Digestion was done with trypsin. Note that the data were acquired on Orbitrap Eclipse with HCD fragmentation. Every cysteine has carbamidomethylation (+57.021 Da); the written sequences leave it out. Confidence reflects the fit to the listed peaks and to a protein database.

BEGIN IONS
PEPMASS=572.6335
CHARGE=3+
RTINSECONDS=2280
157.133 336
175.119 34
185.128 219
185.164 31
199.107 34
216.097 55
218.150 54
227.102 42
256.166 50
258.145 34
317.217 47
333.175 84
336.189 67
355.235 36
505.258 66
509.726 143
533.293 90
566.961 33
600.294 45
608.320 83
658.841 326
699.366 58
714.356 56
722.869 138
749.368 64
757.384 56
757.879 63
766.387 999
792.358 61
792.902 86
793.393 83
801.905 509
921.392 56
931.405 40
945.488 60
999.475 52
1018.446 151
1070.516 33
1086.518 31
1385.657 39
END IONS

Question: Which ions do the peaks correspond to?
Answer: 157.133 is a2, 185.128 is b2, 216.097 is SQ internal, 258.145 is y2-H2O, 333.175 is y3, 533.293 is y5, 566.961 is precursor-NH3³⁺, 608.320 is y11²⁺, 658.841 is y12²⁺, 714.356 is y13-NH3²⁺, 722.869 is y13²⁺, 749.368 is y7, 757.384 is y14-H2O²⁺, 757.879 is y14-NH3²⁺, 766.387 is y14²⁺, 792.902 is y15-H2O²⁺, 793.393 is y15-NH3²⁺, 801.905 is y15²⁺, 945.488 is y9

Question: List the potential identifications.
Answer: LASQTNRPVTDSLGEK, 99%
Probably co-isolated: IDKNEVPEEQEQMK, 3+, precursor 572.94. Ions: 600.294 is b5, 699.366 is b6, 792.358 is y6, 921.392 is y7, 1018.446 is y8